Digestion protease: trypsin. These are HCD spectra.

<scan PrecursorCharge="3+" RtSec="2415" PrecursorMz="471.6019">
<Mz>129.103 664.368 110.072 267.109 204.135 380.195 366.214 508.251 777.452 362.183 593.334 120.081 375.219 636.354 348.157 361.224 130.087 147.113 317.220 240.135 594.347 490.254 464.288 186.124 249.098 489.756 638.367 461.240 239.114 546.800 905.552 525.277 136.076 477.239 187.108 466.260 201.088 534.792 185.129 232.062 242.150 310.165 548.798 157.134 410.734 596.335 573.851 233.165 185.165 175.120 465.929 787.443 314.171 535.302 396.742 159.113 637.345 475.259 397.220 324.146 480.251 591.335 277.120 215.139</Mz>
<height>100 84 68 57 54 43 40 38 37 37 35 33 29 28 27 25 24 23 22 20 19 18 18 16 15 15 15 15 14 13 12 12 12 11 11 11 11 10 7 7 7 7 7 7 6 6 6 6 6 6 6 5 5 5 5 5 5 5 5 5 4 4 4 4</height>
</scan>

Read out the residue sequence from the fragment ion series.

Precursor (3+) at m/z 471.6019: neutral mass 1411.784 Da.

Beginning at water plus a proton (19.018), read the y ions from the C-terminus:
y1 147.113: +128.095 = K
y2 204.135: +57.022 = G
y3 317.220: +113.085 = L/I
y4 464.288: +147.068 = F
y5 593.334: +129.046 = E
y6 664.368: +71.034 = A
y7 777.452: +113.084 = L/I
y8 905.552: +128.100 = K
Last y ion to whole peptide (MH+): 507.24 = an unresolved gap

b series | from N-terminus | start H+ (1.007):
b2 267.109: +266.102 = possibly E + H
b3 380.195: +113.086 = L/I
b4 508.251: +128.056 = Q
b5 636.354: +128.103 = K

What the steps support is [266.102 Da]LQKLAEFLGK; they leave the rest open. Leu and Ile weigh the same, so both are written L.

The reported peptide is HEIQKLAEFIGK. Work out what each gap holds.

Gap 266.102 -> HE (266.102)
Its calculated mass is 1411.782 Da, and the precursor gives 1411.784.

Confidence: 99%
Identified fragments: {"110.072": "imm H", "120.081": "imm F", "129.103": "y1-H2O+", "130.087": "y1-NH3+", "147.113": "y1+", "157.134": "int(LA-CO)", "159.113": "y3++", "185.129": "int(LA)", "186.124": "y2-H2O+", "187.108": "y2-NH3+", "201.088": "int(AE)", "204.135": "y2+", "239.114": "a2+", "242.150": "int(IQ)", "249.098": "b2-H2O+", "267.109": "b2+", "277.120": "int(EF)", "310.165": "b5-NH3++", "314.171": "int(LAE)", "317.220": "y3+", "348.157": "int(AEF)", "362.183": "b3-H2O+", "366.214": "b6-H2O++", "375.219": "b6++", "380.195": "b3+", "410.734": "b7++", "461.240": "int(LAEF)", "464.288": "y4+", "465.929": "precursor-NH3+++", "466.260": "b8-H2O++", "475.259": "b8++", "508.251": "b4+", "548.798": "b9++", "573.851": "y10++", "593.334": "y5+", "596.335": "b10-H2O++", "636.354": "b5+", "638.367": "y11++", "664.368": "y6+", "777.452": "y7+", "905.552": "y8+"}